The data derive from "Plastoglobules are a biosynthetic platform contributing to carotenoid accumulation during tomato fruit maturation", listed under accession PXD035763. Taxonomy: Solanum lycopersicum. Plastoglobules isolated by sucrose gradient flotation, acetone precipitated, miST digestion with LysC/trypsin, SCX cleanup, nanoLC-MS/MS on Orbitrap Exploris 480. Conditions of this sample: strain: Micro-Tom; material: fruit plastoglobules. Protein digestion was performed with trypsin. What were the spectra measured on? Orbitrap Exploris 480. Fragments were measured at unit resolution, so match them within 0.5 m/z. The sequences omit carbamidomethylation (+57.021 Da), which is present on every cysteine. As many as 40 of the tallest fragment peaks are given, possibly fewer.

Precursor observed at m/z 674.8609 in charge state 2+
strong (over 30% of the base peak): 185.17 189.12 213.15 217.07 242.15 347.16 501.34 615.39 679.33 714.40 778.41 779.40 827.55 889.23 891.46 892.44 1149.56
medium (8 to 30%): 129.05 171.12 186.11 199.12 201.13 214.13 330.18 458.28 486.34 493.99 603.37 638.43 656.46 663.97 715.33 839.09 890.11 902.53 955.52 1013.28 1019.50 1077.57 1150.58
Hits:
- SELQIVNAM(+15.99)SLK [99%]
Molecular formula: C57H101N15O20S
Precursor error: +0.3 ppm
Share of listed intensity explained: 45%
Backbone bonds with an ion: 6 of 11
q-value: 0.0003
Peak annotations: 129.05 [y1-H2O], 189.12 [a2], 199.12 [b2-H2O], 217.07 [b2], 242.15 [y2-H2O], 330.18 [b3], 347.16 [y3], 458.28 [b4], 679.33 [y6], 778.41 [y7], 779.40 [y7 isotope], 891.46 [y8], 892.44 [y8 isotope], 1019.50 [y9]